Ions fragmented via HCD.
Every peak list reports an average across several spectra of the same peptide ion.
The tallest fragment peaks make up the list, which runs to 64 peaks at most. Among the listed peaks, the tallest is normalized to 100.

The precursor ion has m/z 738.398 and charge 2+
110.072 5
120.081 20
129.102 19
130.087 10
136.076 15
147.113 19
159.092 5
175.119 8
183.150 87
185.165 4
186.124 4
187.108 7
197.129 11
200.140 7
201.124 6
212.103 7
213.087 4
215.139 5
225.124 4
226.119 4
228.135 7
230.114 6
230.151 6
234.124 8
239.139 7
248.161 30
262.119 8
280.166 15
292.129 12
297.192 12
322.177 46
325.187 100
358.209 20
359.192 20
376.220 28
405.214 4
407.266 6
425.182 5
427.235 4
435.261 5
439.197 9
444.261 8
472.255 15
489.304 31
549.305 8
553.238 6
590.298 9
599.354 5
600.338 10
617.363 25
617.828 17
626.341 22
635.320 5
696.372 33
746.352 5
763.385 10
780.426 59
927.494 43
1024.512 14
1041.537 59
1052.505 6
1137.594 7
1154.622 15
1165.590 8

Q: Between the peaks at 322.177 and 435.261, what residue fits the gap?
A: Gap 113.084: leucine or isoleucine (L/I), residue mass 113.084.

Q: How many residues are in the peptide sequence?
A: 12 amino acid residues.

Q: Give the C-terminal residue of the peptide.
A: Lysine (K)

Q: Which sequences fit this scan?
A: Q(pyro)LPLNFYQIQTK
Conf.: 0.99

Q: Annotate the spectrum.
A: {"120.08": "Imm-F", "129.10": "y1-H2O", "130.09": "y1-NH3", "136.08": "Imm-Y", "147.11": "y1", "197.13": "a2", "200.14": "int. LN-CO", "212.10": "int. QT-H2O", "225.12": "b2", "228.14": "int. LN", "230.11": "int. QT", "230.15": "y2-H2O", "234.12": "int. NF-CO", "248.16": "y2", "262.12": "int. NF", "292.13": "int. YQ", "322.18": "b3", "325.19": "int. PLN", "358.21": "y3-H2O", "359.19": "y3-NH3", "376.22": "y3", "405.21": "int. YQI", "407.27": "a4", "425.18": "int. NFY", "435.26": "b4", "439.20": "int. FYQ", "472.26": "int. PLNF", "489.30": "y4", "549.31": "b5", "553.24": "int. NFYQ", "599.35": "y5-H2O", "600.34": "y5-NH3", "617.36": "y5", "617.83": "y10-NH3 2+", "626.34": "y10 2+", "635.32": "int. PLNFY", "696.37": "b6", "763.39": "int. PLNFYQ", "780.43": "y6", "927.49": "y7", "1024.51": "y8-NH3", "1041.54": "y8", "1137.59": "y9-NH3", "1154.62": "y9"}

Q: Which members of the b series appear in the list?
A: b2, b3, b4, b5 and b6.

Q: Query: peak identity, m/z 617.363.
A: The m/z 617.363 peak is y5, meaning the last 5 residues (QIQTK), charge 1+.

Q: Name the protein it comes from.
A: Proline--tRNA ligase (proS, P16659), residues 127 to 138.

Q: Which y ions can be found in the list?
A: y1, y2, y3, y4, y5, y6, y7, y8, y9 and y10.